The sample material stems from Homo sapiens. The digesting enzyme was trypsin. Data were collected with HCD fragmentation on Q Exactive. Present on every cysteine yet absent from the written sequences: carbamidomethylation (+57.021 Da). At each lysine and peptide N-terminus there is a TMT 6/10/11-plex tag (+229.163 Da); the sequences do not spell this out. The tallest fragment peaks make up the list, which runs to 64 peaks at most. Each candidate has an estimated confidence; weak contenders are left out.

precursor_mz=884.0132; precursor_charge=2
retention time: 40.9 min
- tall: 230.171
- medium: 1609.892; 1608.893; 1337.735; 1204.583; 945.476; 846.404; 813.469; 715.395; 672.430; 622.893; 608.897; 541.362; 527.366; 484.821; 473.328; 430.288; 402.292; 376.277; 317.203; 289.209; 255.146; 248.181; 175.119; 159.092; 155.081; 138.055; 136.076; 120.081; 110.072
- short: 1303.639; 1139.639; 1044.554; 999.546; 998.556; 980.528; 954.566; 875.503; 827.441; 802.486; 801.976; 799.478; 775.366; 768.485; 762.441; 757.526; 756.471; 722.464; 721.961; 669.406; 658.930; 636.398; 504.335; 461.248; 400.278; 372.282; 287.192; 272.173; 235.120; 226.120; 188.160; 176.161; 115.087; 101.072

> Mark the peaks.
y1 +R (175.119), y2 +P (272.173), y6 (669.406), y10 (1139.639), y12 +PT (1337.735), b1 +S (317.203), b2 +L (430.288), b6 (813.469), b7 +W (999.546), y2-NH3 (255.146), a1 (289.209), a2 (402.292), p-NH3^2+ (875.503), imm Q (101.072), imm W (159.092), intact tag (230.171)

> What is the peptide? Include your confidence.
SLPTGQWVGVQLPR
P(correct): 99%
Not ruled out: n/a

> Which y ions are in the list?
y1, y2, y6, y10 and y12.